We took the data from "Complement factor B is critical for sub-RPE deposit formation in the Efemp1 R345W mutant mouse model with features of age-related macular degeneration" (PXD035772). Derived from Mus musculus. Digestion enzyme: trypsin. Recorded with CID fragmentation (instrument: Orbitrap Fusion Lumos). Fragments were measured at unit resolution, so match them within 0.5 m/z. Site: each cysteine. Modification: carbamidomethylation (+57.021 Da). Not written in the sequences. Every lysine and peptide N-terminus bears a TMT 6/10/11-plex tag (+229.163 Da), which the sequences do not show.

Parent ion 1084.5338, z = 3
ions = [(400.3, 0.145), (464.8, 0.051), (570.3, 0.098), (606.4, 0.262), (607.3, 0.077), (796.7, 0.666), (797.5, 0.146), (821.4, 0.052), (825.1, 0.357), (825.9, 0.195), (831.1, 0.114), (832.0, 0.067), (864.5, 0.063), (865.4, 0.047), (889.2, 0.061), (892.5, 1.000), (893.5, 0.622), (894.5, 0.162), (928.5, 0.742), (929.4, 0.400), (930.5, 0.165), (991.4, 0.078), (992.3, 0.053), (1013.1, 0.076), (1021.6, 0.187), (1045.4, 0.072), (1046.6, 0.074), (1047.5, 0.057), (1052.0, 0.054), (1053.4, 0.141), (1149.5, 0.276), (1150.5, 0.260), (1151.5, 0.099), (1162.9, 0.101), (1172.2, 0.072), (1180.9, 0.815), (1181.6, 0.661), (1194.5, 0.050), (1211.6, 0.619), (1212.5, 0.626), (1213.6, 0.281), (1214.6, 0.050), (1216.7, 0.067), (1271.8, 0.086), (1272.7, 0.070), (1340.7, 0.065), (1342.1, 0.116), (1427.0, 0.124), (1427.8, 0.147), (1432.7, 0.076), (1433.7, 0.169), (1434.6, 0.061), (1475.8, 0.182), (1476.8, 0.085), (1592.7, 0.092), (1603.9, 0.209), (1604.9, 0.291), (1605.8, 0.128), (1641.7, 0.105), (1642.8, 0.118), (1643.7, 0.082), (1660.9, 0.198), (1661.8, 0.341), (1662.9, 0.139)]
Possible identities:
  GLP[Oxidation]GPPGAPGPQGFQGPPGEPGEP[Oxidation]GGSGPMGPR: 0.30
  GLPGPP[Oxidation]GAPGPQGFQGPPGEPGEP[Oxidation]GGSGPMGPR: 0.05
The doubt is over which residue is modified.
Peak labels for the first candidate: 928.5 [y10] | 464.8 [y10++] | 1211.6 [y13] | 606.4 [y13++] | 1340.7 [y14] | 796.7 [y17++] | 825.1 [y18++] | 889.2 [y19++] | 991.4 [y21++] | 1180.9 [y25++] | 1427.0 [y31++] | 400.3 [b2] | 570.3 [b4] | 821.4 [b7] | 892.5 [b8] | 1046.6 [b10] | 1271.8 [b12] | 1475.8 [b14] | 1603.9 [b15] | 1660.9 [b16] | 831.1 [b16++] | 1162.9 [b23++] | 1194.5 [y13-NH3] | 1642.8 [b16-H2O] | 864.5 [a8] | 893.5 [b8 13C] | 929.4 [y10 13C] | 1047.5 [b10 13C] | 1272.7 [b12 13C] | 1476.8 [b14 13C] | 1643.7 [b16-H2O 13C]